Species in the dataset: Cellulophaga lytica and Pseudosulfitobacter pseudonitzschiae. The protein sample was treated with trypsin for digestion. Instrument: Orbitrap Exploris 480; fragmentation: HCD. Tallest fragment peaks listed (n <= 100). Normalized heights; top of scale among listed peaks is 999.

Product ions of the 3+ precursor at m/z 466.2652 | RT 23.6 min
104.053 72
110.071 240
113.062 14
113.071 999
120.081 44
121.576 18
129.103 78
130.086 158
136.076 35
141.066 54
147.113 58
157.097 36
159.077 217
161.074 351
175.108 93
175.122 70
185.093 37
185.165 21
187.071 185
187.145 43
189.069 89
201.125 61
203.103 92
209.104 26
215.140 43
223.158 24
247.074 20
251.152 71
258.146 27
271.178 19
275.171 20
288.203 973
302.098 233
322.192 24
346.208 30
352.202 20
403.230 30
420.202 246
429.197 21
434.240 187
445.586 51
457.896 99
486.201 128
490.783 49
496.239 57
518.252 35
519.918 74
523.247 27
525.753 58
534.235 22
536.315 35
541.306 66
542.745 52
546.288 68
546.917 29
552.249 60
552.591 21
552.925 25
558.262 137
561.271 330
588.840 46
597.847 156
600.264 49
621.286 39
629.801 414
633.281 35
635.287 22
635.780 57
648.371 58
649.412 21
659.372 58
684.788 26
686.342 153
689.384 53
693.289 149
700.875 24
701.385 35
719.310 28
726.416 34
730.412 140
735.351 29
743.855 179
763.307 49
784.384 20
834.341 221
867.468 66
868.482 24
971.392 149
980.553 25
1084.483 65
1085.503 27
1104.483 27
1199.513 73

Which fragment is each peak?
110.071 [imm(H)]; 129.103 [y1-18]; 130.086 [y1-17]; 147.113 [y1]; 175.108 [a2]; 185.093 [b2-18]; 203.103 [b2]; 258.146 [y2-17]; 275.171 [y2]; 346.208 [y3]; 434.240 [y8^2]; 490.783 [y9^2]; 541.306 [y10^2]; 546.288 [y5]; 588.840 [y11-18^2]; 597.847 [y11^2]; 648.371 [y12^2]; 659.372 [y6]; 730.412 [y7]; 867.468 [y8]; 980.553 [y9]

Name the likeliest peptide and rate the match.
#1 TTLTLHAIAEAQK	99%

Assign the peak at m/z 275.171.
For m/z 275.171, the assignment is y2: the last 2 residues (QK), charge 1+.